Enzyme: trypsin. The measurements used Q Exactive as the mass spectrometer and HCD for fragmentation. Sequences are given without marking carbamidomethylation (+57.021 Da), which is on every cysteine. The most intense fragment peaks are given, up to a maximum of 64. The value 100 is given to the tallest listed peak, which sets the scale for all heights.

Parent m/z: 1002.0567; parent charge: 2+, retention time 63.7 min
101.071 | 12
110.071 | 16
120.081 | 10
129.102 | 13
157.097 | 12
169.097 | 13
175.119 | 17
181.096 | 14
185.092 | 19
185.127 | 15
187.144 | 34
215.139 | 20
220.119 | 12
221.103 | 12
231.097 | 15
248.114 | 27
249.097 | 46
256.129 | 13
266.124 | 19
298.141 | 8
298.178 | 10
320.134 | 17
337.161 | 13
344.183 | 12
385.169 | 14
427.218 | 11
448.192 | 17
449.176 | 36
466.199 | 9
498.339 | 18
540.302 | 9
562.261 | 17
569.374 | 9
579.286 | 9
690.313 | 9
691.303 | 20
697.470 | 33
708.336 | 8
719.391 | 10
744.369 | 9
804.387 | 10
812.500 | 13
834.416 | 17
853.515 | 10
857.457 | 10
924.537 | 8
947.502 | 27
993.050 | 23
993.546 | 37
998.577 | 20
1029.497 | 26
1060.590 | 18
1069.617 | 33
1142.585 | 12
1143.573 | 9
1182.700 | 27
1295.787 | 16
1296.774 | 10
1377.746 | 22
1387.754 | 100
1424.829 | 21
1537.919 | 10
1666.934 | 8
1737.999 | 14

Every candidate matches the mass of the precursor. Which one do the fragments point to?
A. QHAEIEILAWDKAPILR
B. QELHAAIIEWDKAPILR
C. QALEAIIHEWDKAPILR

A (QHAEIEILAWDKAPILR).

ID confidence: firm, 99%
Assigned peaks:
101.071: a1
110.071: immonium H
169.097: internal AP
175.119: y1
185.127: internal LA
248.114: b2-H2O
249.097: b2-NH3
266.124: b2
320.134: b3-NH3
337.161: b3
448.192: b4-H2O
449.176: b4-NH3
466.199: b4
498.339: y4
562.261: b5-NH3
569.374: y5
579.286: b5
690.313: b6-H2O
691.303: b6-NH3
697.470: y6
708.336: b6
804.387: b7-NH3
812.500: y7
993.050: parent-H2O(2+)
993.546: parent-NH3(2+)
998.577: y8
1069.617: y9
1182.700: y10
1295.787: y11
1424.829: y12
1537.919: y13
1666.934: y14
1737.999: y15